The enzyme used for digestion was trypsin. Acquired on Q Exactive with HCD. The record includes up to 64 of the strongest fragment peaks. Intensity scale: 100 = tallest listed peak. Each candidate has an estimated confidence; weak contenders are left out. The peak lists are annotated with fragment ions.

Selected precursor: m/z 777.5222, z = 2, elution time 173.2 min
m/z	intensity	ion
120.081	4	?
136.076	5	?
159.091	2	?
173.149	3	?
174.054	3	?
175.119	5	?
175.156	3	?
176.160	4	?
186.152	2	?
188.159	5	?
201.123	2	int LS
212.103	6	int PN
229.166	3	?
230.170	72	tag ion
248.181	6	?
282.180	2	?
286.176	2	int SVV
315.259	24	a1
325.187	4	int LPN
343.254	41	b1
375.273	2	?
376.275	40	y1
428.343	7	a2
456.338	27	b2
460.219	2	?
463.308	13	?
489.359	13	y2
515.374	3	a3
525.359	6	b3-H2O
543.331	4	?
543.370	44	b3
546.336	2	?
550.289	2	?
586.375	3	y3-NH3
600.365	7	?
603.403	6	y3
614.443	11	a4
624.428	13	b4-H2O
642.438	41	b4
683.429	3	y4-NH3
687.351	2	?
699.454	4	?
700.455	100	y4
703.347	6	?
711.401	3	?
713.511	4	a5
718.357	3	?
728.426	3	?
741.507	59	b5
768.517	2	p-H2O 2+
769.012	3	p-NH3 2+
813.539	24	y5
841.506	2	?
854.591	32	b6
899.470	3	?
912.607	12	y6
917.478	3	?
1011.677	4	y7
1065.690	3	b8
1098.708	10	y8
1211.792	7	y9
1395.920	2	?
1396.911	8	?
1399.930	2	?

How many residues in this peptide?
Residues: 10.

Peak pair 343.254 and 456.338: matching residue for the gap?
A gap of 113.084 fits leucine or isoleucine (L/I), residue mass 113.084.

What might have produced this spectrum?
[+229.1629]-LLSVVLPNIK[+229.1629]
Reliability: 99%

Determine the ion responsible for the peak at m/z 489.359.
You are looking at y2 at m/z 489.359, which corresponds to the last 2 residues (IK), charge 1+.

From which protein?
E3 ubiquitin-protein ligase UBR1 (UBR1, Q8IWV7), residues 1381 to 1390.